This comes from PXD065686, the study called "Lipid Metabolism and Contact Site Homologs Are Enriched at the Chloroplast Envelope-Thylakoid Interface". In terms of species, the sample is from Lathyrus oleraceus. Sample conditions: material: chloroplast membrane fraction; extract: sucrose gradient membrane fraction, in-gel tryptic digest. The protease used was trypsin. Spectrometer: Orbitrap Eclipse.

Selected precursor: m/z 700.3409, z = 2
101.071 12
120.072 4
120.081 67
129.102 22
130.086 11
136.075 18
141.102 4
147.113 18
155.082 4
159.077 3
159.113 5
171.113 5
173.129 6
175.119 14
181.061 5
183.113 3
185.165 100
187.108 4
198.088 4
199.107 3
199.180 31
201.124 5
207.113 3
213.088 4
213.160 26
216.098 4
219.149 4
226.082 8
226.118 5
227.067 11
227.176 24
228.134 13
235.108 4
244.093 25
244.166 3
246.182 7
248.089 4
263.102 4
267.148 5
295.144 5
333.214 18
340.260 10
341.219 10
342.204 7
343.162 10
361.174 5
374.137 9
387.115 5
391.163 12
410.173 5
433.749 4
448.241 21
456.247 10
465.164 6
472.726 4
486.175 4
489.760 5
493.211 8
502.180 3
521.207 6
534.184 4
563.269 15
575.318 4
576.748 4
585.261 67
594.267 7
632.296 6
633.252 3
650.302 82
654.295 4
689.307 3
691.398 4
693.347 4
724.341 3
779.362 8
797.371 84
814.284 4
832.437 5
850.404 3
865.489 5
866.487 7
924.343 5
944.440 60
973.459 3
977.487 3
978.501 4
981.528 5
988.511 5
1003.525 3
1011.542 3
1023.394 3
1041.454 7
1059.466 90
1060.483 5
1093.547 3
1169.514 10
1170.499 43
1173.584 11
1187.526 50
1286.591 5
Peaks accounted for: 147.11: y(1)+ +K, 246.18: y(2)+ +V, 333.21: y(3)+ +S, 448.24: y(4)+ +D, 563.27: y(5)+ +D, 650.30: y(6)+ +S, 797.37: y(7)+ +F, 944.44: y(8)+ +F, 472.73: y(8)++, 1059.47: y(9)+ +D, 1187.53: y(10)+ +Q, 594.27: y(10)++, 1286.59: y(11)+ +V, 213.16: b(2)+ +LV, 341.22: b(3)+ +Q, 456.25: b(4)+ +D, 129.10: y(1)-H2O+, 130.09: y(1)-NH3+, 632.30: y(6)-H2O+, 779.36: y(7)-H2O+, 1041.45: y(9)-H2O+, 1169.51: y(10)-H2O+, 1170.50: y(10)-NH3+, 585.26: y(10)-H2O++, 185.17: a(2)+, 159.11: internal SV-CO, 187.11: internal SV, 207.11: internal FS-CO, 216.10: internal QD-CO, 228.13: internal VQ, 235.11: internal FS, 244.09: internal QD, 263.10: internal DF, 267.15: internal FF-CO, 295.14: internal FF, 343.16: internal VQD, 391.16: internal QDF, 410.17: internal DFF, 465.16: internal FSDD, 101.07: imm Q, 120.08: imm F
Matches:
#1 LVQDFFSDDSVK	0.99
Elemental formula: C63H94N14O22; Theoretical neutral mass: 1398.6667 Da; Intensity explained: 73%; Bond coverage: 11 of 11; Protein match: K(+) efflux antiporter 2 (KIW84_045189, A0A9D4XHX9); Residues: 359-370; Protein's organism: Pisum sativum; Observed mass: 1398.667 Da